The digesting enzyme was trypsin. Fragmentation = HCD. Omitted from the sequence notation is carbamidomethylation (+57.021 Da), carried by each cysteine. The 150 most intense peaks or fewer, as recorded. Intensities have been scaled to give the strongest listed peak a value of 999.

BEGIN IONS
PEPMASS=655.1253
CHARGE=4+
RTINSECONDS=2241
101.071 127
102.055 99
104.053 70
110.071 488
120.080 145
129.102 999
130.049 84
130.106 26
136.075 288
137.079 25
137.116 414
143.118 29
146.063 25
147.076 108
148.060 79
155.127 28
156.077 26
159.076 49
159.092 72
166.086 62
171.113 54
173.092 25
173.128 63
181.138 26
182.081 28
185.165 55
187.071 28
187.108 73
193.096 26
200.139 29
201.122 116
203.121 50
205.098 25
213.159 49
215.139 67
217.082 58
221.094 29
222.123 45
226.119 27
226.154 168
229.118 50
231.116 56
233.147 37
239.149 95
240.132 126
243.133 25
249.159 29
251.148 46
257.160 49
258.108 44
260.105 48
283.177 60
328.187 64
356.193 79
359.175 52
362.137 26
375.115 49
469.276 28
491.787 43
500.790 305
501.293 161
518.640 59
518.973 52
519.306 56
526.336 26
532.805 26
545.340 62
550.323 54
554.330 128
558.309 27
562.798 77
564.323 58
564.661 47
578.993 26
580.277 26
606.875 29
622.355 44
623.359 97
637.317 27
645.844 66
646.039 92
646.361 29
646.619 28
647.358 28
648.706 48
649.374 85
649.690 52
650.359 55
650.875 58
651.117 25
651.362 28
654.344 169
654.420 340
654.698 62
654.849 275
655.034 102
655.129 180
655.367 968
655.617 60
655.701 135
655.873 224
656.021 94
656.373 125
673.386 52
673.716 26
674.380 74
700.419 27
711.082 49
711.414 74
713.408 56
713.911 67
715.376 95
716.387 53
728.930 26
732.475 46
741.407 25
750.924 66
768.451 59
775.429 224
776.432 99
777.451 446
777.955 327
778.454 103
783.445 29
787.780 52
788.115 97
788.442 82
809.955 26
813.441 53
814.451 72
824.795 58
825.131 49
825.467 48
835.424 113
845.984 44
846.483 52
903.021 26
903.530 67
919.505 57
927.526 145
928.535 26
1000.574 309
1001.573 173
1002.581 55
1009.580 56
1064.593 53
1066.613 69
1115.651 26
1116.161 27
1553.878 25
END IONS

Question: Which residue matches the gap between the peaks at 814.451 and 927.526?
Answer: The gap comes to 113.075. The residue that fits is leucine or isoleucine (L/I), residue mass 113.084.

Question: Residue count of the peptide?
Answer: The peptide has 23 residues.

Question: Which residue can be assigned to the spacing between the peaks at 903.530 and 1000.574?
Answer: Taking the difference yields 97.044, in agreement with proline (P), residue mass 97.053.

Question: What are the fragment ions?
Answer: 129.102 [y(1)-H2O] | 110.071 [imm H] | 777.451 [y(14)(2+)] | 777.955 [y(14)(2+) isotope] | 1000.574 [y(8)] | 500.790 [y(8)(2+)] | 775.429 [y(6)] | 655.129 [parent(4+)] | 1001.573 [y(8) isotope] | 501.293 [y(8)(2+) isotope] | 927.526 [b(8)] | 120.080 [b(2)-H2O(2+)] | 554.330 [internal PGKATV] | 101.071 [imm Q] | 240.132 [b(2)-NH3] | 778.454 [y(14)(2+) 2nd isotope] | 776.432 [y(6) isotope] | 102.055 [imm E] | 788.115 [y(21)(3+) isotope] | 239.149 [b(2)-H2O] | 715.376 [b(6)] | 674.380 [y(5)] | 711.414 [y(19)(3+) isotope] | 814.451 [b(7)] | 104.053 [imm M] | 903.530 [y(7)] | 750.924 [b(14)-H2O(2+)] | 328.187 [internal VID] | 545.340 [y(4)] | 283.177 [internal PGK] | 768.451 [y(14)-H2O(2+)] | 518.640 [y(14)(3+)] | 564.323 [y(15)(3+)] | 650.875 [parent-NH3(4+)] | 519.306 [y(14)(3+) 2nd isotope] | 1009.580 [y(18)(2+)] | 1002.581 [y(8) 2nd isotope] | 550.323 [y(9)(2+)] | 1064.593 [b(9)] | 673.386 [y(18)(3+)] | 846.483 [y(15)(2+) isotope] | 518.973 [y(14)(3+) isotope] | 359.175 [internal QMV] | 787.780 [y(21)(3+)] | 711.082 [y(19)(3+)] | 257.160 [b(2)] | 648.706 [b(18)(3+)] | 564.661 [y(15)(3+) isotope] | 845.984 [y(15)(2+)] | 491.787 [y(8)-H2O(2+)] | 700.419 [y(12)(2+)] | 1116.161 [y(20)(2+) isotope] | 1115.651 [y(20)(2+)] | 673.716 [y(18)(3+) isotope] | 130.106 [y(1)-H2O isotope] | 728.930 [y(13)(2+)] | 928.535 [b(8) isotope] | 532.805 [b(9)(2+)] | 1553.878 [y(14)]

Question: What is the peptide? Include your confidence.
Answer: KQMVIDVLHPGKATVPKTEIREK - 0.99

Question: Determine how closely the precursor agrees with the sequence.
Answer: That is an error of -2.5 ppm, since the calculated m/z is 655.1269.